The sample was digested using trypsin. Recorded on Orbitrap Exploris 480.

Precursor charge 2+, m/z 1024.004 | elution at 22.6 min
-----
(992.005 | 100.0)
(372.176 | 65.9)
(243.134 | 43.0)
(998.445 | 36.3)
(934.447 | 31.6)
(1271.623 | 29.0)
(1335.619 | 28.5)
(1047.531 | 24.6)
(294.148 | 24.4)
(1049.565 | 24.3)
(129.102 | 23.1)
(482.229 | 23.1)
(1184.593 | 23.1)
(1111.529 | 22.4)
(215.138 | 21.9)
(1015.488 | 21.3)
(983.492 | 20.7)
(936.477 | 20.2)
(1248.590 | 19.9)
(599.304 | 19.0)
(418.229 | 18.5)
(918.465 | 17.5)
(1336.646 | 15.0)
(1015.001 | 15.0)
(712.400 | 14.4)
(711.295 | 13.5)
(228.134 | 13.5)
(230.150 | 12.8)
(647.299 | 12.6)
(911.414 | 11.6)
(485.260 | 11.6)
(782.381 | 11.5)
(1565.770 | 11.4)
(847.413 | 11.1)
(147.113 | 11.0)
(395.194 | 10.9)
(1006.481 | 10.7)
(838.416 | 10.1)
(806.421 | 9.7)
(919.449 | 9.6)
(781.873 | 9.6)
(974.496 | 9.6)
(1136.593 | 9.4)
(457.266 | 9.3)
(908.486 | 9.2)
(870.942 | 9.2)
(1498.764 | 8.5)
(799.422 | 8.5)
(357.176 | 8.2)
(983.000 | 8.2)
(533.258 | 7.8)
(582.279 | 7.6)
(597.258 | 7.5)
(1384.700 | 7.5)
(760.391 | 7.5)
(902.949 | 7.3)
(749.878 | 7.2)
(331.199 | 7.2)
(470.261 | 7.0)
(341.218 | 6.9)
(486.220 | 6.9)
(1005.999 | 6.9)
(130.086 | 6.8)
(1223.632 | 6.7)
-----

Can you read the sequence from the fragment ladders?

Neutral mass 2045.993 Da (precursor m/z 1024.004, 2+).

y series from the C-terminal end, starting value H2O + H+ (19.018):
y1 147.113: +128.095 = K
y2 294.148: +147.035 = M(+15.99)
y3 395.194: +101.046 = T
y4 482.229: +87.035 = S
y5 597.258: +115.029 = D
y6 711.295: +114.037 = N
y8 911.414: +200.119 = a gap consistent with L/I + S, or T + V
y9 998.445: +87.031 = S
y10 1111.529: +113.084 = L/I
y11 1248.590: +137.061 = H
y12 1335.619: +87.029 = S
Final y -> MH+: 711.38 = unidentified residues

b ions read from the N-terminal end; the starting point is a proton (1.007):
b2 243.134: +242.127 = a gap consistent with E + L/I, or K + N
b3 372.176: +129.042 = E
b4 485.260: +113.084 = L/I
b5 599.304: +114.044 = N
b7 799.422: +200.118 = a gap consistent with L/I + S, or T + V
b8 936.477: +137.055 = H
b9 1049.565: +113.088 = L/I
b10 1136.593: +87.028 = S
b11 1223.632: +87.039 = S
b? 1565.770: +342.138 = unidentified residues

Joining the ladders at b 599.304 and y 1335.619: 113.08 = L/I
Joining the ladders at b 1223.632 and y 711.295: 113.08 = L/I

Sequence with mass gaps: <242.127>ELNLSHLSSLNDSTM(+15.99)K. L stands for leucine or isoleucine, which have the same mass.

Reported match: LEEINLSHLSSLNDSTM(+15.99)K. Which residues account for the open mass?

242.127 = LE (calculated 242.127)
Whole peptide: calculated 2045.994 Da, measured 2045.993.

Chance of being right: 0.99
Peak annotations: prec-CH4SO²⁺ = 992.005; b3 = 372.176; b2 = 243.134; y9 = 998.445; y9-CH4SO = 934.447; y12-CH4SO = 1271.623; y12 = 1335.619; y10-CH4SO = 1047.531; y2 = 294.148; b9 = 1049.565; y1-H2O = 129.102; y4 = 482.229; y11-CH4SO = 1184.593; y10 = 1111.529; a2 = 215.138; prec-NH3²⁺ = 1015.488; b8 = 936.477; y11 = 1248.590; b5 = 599.304; y4-CH4SO = 418.229; b8-H2O = 918.465; prec-H2O²⁺ = 1015.001; y6 = 711.295; internal IN = 228.134; y2-CH4SO = 230.150; y6-CH4SO = 647.299; y8 = 911.414; b4 = 485.260; y14²⁺ iso1 = 782.381; b14 = 1565.770; y8-CH4SO = 847.413; y1 = 147.113; y3 = 395.194; y15²⁺ = 838.416; y15-CH4SO²⁺ = 806.421; b8-NH3 = 919.449; y14²⁺ = 781.873; b10 = 1136.593; a4 = 457.266; a8 = 908.486; y16-CH4SO²⁺ = 870.942; b7 = 799.422; internal EIN = 357.176; y5-CH4SO = 533.258; b5-NH3 = 582.279; y5 = 597.258; y13-CH4SO = 1384.700; y16²⁺ = 902.949; y14-CH4SO²⁺ = 749.878; y3-CH4SO = 331.199; internal EINL = 470.261; internal INL = 341.218; internal EEIN = 486.220; y1-NH3 = 130.086; b11 = 1223.632